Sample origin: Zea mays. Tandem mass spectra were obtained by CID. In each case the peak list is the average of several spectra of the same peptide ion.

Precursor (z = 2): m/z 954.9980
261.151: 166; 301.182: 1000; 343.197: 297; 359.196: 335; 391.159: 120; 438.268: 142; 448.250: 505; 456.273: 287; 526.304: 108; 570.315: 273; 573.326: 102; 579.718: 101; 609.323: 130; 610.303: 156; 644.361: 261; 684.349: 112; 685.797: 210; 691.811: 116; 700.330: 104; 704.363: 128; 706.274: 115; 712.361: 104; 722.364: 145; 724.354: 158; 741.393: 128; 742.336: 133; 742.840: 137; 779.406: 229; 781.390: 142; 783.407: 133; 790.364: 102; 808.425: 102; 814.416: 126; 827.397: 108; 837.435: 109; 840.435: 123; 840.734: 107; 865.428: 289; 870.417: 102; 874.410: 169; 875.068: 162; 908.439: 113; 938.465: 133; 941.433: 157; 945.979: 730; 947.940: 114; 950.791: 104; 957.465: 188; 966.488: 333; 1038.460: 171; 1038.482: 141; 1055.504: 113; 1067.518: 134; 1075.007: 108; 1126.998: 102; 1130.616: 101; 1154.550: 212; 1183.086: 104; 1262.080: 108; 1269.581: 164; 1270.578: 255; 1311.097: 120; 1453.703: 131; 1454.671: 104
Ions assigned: y3 = 301.182 | y4 = 448.250 | y7 = 779.406 | y8 = 908.439 | y9 = 1055.504 | y14 = 1453.703 | y16^2 = 840.435 | b3 = 343.197 | b4 = 456.273 | b5 = 570.315 | b7 = 684.349 | b8 = 741.393 | y9-NH3 = 1038.482 | b4-H2O = 438.268 | b6-H2O = 609.323 | b6-NH3 = 610.303 | b8-NH3 = 724.354 | b9-NH3 = 837.435 | prec-H2O^2 = 945.979
Best candidate: QTLINGGGIFEMTVFPGK
Probability correct: 0.99
Other contenders: none
Calculated monoisotopic mass: 1907.9815 Da; Intensity explained: 42%; Bonds covered: 11 of 17; Residues the ladder does not order: Q1-T2, M12-V14, P16-K18